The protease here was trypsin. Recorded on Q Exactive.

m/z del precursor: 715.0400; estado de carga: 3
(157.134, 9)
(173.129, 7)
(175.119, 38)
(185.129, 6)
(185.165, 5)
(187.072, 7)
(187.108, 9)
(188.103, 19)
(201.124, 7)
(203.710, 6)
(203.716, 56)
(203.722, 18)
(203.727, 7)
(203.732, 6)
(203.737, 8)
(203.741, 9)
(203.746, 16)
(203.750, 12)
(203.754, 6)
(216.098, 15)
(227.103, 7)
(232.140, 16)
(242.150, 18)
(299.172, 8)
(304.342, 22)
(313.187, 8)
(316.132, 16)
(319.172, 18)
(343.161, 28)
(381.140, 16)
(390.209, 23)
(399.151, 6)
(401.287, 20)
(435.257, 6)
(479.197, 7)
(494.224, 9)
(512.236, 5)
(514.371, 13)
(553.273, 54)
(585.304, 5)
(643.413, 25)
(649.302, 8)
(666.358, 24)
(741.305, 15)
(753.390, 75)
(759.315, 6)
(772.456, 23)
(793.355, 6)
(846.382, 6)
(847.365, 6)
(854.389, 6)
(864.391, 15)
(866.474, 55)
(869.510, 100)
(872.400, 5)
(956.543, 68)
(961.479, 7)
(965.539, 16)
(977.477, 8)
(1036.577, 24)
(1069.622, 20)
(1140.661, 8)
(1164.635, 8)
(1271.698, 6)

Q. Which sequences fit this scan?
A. EGETINDLMALSPEEILLR
ID confidence: 0.99
Alternative assignments: nothing close

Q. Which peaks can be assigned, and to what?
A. y(1) (175.119), y(3) (401.287), y(4) (514.371), y(5) (643.413), y(6) (772.456), y(7) (869.510), y(7)++ (435.257), y(8) (956.543), y(9) (1069.622), y(10) (1140.661), y(11) (1271.698), b(2) (187.072), b(7) (759.315), b(8) (872.400), b(4)-H2O (399.151), b(5)-H2O (512.236), b(7)-H2O (741.305), b(8)-H2O (854.389), IND internal (343.161)